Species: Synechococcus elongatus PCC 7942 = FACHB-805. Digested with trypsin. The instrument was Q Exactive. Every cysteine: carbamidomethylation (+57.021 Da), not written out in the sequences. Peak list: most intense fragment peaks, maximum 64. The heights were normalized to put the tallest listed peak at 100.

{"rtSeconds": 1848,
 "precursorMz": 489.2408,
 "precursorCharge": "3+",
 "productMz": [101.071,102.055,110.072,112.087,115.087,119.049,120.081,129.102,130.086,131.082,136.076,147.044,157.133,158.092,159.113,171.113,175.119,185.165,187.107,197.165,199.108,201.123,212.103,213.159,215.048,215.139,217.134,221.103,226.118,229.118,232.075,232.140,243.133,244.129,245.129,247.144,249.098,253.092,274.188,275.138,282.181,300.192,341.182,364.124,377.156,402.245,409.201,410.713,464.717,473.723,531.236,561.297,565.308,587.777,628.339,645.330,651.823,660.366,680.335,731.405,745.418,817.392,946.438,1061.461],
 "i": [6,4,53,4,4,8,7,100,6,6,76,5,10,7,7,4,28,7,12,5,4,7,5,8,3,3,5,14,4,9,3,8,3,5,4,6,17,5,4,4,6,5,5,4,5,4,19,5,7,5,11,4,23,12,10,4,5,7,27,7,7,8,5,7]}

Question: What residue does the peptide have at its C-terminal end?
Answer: Arginine, symbol R.

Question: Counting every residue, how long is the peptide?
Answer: The peptide has 11 residues.

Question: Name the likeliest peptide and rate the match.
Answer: YKIDEHDYQVR [almost certain, 99%]

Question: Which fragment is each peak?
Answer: 175.12 is y1+ | 274.19 is y2+ | 402.25 is y3+ | 565.31 is y4+ | 680.34 is y5+ | 817.39 is y6+ | 409.20 is y6++ | 946.44 is y7+ | 473.72 is y7++ | 1061.46 is y8+ | 531.24 is y8++ | 587.78 is y9++ | 651.82 is y10++ | 158.09 is y1-NH3+ | 464.72 is y7-H2O++ | 275.14 is b2-NH3+ | 201.12 is ID-CO internal | 229.12 is ID internal | 253.09 is HD internal | 101.07 is Imm-Q | 102.06 is Imm-E | 110.07 is Imm-H | 112.09 is Imm-R-NH3 | 136.08 is Imm-Y